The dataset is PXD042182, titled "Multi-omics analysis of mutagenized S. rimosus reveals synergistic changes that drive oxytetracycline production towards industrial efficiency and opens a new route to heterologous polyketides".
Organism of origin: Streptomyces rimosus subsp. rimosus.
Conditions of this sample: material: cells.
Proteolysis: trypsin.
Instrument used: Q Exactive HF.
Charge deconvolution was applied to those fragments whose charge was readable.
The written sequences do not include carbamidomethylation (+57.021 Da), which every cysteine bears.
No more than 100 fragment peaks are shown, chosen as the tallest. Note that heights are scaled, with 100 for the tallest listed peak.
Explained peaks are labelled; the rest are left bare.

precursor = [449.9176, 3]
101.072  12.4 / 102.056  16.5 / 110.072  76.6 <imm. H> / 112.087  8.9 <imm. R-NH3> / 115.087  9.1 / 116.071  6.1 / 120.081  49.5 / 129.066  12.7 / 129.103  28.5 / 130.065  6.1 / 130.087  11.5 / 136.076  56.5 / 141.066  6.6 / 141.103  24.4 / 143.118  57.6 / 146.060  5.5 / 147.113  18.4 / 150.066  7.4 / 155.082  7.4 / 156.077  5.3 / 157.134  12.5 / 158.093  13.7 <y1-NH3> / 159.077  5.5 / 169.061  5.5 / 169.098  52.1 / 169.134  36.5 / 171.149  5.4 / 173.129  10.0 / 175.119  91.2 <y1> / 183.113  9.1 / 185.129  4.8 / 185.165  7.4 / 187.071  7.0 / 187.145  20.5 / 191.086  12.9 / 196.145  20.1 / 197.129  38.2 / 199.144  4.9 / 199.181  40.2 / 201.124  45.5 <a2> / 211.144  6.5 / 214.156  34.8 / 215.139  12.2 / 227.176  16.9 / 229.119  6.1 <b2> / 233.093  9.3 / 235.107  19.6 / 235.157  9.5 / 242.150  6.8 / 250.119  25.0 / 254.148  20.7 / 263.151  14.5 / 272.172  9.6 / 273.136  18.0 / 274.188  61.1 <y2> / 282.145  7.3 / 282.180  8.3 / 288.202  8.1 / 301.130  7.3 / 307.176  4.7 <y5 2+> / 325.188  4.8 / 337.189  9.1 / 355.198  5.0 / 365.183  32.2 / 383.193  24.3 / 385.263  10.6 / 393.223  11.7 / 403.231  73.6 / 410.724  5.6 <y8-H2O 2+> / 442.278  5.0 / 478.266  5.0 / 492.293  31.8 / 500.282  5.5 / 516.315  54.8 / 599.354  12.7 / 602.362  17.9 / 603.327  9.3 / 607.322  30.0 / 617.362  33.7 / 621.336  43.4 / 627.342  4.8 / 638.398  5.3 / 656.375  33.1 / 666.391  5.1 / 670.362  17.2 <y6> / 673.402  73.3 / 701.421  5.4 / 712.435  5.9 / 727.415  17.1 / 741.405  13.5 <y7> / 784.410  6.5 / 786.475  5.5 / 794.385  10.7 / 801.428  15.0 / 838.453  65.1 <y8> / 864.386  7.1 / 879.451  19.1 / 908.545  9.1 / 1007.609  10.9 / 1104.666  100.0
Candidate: DLPALPAGTTHVR, 0.99
PTMs: none | Calculated mass: 1346.7306 Da | Error: +0.2 ppm | Backbone bonds with an ion: 7 of 12 | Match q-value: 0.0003 | From protein: 5-hydroxyisourate hydrolase (hiuH, A0ABY3YXK6) | Residues the ladder does not order: D1-L2, P3-L5, T9-H11